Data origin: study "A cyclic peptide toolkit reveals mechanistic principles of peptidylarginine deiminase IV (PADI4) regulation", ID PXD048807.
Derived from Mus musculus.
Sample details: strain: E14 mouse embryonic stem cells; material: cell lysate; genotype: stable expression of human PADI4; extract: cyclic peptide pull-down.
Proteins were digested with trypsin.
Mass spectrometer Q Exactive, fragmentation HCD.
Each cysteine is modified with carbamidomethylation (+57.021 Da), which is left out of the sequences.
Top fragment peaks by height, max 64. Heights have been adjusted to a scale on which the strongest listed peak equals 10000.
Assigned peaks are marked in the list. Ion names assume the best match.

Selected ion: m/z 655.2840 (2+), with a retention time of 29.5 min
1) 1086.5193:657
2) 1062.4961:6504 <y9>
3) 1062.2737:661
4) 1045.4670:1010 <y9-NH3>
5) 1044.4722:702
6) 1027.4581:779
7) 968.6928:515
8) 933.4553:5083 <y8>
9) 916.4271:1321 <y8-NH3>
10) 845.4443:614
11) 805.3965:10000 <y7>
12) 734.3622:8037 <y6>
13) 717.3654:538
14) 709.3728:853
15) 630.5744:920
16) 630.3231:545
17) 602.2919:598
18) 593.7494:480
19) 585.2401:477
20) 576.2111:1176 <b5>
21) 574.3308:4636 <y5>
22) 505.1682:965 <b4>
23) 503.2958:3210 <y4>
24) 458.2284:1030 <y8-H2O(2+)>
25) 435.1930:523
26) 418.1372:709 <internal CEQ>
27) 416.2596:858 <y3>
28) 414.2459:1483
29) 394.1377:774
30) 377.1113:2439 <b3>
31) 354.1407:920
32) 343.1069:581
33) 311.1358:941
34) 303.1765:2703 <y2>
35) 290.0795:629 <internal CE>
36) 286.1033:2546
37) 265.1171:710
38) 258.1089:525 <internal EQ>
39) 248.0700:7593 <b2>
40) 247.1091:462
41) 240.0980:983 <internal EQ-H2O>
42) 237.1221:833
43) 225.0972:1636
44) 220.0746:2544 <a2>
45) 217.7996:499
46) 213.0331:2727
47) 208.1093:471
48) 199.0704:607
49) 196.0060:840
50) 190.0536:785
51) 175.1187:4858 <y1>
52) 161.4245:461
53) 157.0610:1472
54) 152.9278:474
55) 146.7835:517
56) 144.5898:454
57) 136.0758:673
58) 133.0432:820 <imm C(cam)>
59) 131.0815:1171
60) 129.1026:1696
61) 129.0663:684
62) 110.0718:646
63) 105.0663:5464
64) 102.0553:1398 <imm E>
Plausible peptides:
#1 SCEQACASLQR 0.99
Chemical formula: C49H84N18O20S2
Calculated mass: 1308.5551 Da
Precursor mass error: -1.2 ppm
Backbone bonds with an ion: 9 of 10
Species: Mus musculus